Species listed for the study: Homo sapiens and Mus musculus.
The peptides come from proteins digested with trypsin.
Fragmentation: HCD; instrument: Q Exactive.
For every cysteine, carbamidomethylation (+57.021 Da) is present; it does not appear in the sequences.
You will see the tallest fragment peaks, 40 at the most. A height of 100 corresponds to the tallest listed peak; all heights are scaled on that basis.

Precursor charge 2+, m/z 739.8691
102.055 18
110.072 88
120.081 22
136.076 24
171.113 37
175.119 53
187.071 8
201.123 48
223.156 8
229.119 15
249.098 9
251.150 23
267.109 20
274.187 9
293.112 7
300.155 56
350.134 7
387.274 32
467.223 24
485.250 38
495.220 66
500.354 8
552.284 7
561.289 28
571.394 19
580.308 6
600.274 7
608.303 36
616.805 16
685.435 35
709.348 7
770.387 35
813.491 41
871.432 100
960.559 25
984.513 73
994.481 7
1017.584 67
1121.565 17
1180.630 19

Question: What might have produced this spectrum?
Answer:
#1 DIEHLTGLDFYR - 0.99

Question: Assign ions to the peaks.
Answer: y7 871.432, immonium H 110.072, y8 984.513, b4 495.220, y1 175.119, a2 201.123, y3 485.250, b5 608.303, y6 770.387, y9++ 561.289, a4 467.223, immonium Y 136.076, HL internal 251.150, immonium F 120.081, EH internal 267.109, immonium E 102.055, y9 1121.565, y10-H2O++ 616.805, b2 229.119, EH-H2O internal 249.098, HL-CO internal 223.156, y4 600.274, b9 994.481, b6 709.348, y9-H2O++ 552.284, a5 580.308
Apparently also in the isolation window: LGEYGFQNAILVR (2+, m/z 740.40): b2 171.113, y2 274.187, b3 300.155, y3 387.274, y4 500.354, y5 571.394, y6 685.435, y7 813.491, y8 960.559, y9 1017.584